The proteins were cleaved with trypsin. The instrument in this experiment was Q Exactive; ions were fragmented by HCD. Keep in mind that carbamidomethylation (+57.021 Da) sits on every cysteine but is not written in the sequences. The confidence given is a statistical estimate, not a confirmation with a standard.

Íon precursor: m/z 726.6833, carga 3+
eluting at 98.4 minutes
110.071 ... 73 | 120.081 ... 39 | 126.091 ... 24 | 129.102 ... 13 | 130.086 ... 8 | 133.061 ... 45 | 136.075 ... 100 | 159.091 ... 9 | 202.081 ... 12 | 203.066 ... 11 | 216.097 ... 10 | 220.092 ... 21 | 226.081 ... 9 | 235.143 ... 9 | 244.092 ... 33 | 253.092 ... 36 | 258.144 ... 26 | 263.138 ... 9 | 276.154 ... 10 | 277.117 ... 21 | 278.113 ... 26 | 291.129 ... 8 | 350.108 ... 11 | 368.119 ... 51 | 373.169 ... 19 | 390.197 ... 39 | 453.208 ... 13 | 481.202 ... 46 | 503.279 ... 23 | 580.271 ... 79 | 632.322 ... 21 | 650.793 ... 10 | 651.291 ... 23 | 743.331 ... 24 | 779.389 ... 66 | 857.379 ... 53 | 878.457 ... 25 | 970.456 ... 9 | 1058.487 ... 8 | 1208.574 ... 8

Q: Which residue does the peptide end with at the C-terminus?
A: K = lysine.

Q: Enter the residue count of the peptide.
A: Residue count: 18.

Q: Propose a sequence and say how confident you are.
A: HDDIVYNLSNEVFELNEK, 99%

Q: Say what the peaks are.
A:
110.07  imm H
120.08  imm F
129.10  y1-H2O
130.09  y1-NH3
136.08  imm Y
202.08  SN internal
216.10  NE-CO internal
226.08  NE-H2O internal
235.14  VY-CO internal
244.09  NE internal
253.09  b2
258.14  y2-H2O
263.14  VY internal
276.15  y2
277.12  FE internal
278.11  YN internal
350.11  b3-H2O
368.12  b3
373.17  y3-NH3
390.20  y3
453.21  a4
481.20  b4
503.28  y4
580.27  b5
632.32  y5
650.79  b11^2
743.33  b6
779.39  y6
857.38  b7
878.46  y7
970.46  b8
1208.57  y10